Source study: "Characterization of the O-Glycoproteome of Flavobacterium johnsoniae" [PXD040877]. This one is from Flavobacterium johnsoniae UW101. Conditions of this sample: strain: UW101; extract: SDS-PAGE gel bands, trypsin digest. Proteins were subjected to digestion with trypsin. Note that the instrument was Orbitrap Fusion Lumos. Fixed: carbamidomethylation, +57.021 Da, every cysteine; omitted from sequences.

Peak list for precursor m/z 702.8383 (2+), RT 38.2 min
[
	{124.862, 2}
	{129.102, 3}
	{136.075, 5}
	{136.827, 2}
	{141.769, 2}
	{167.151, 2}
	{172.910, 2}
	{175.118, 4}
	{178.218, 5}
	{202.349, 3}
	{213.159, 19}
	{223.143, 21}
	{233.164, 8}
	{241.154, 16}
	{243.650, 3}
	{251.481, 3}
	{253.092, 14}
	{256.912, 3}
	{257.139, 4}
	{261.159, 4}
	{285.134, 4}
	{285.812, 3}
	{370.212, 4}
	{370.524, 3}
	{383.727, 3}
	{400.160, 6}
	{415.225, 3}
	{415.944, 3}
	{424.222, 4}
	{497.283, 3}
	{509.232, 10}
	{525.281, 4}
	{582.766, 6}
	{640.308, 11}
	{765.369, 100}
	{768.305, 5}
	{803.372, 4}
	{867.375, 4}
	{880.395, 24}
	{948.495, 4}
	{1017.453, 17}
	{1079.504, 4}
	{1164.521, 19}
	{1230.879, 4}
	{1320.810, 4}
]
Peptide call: (+26)-ITFHDPCYLGR
ID confidence: 0.80
Close rivals: -
What each peak is:
mz,ion
136.075,Y immonium
175.118,y1+
213.159,a2+
223.143,b2-H2O+
241.154,b2+
253.092,int. HD
257.139,int. FH-CO
285.134,int. FH
370.212,b3-H2O+
400.160,int. FHD
497.283,a4+
509.232,y8++
525.281,b4+
582.766,y9++
640.308,b5+
765.369,y6+
880.395,y7+
1017.453,y8+
1164.521,y9+